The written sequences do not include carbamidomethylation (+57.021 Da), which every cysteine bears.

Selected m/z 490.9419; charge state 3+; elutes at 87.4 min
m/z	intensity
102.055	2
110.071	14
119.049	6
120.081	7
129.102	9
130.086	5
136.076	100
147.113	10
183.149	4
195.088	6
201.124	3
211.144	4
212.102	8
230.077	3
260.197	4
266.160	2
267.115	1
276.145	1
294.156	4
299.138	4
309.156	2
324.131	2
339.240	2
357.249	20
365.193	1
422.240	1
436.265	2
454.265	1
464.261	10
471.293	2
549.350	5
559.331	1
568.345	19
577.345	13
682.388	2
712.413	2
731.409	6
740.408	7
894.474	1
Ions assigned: y1 +K 147.11; y2 +L 260.20; y3 +P 357.25; y4 +N 471.29; y5 +P 568.35; y6 +Y 731.41; y7 +Y 894.47; b2 +HG 195.09; b3 +V 294.16; b5 +LG 464.26; b6 +L 577.35; b7 +Y 740.41; y1-H2O 129.10; y1-NH3 130.09; y3-H2O 339.24; y4-NH3 454.27; b3-H2O 276.15; b6-H2O 559.33; a3 266.16; a5 436.27; a6 549.35; a7 712.41; internal PL-CO 183.15; internal PL 211.14; internal PN 212.10; internal PNP 309.16; internal PNPL 422.24; imm(H) 110.07; imm(Y) 136.08
Sequences that fit:
1. HGVLGLYYPNPLK | almost certain
Modifications: none; Elemental formula: C71H107N17O17; Calculated mass: 1469.8031 Da; Mass error: +0.5 ppm; Backbone bonds with an ion: 10 of 12; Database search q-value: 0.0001; Protein: Elongation factor 4 (lepA, O25122); Residues: 237-249; Taxon: Helicobacter pylori

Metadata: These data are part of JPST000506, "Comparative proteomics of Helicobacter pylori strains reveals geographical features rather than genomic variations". Conditions of this sample: organism: Helicobacter pylori. Proteins were subjected to digestion with trypsin.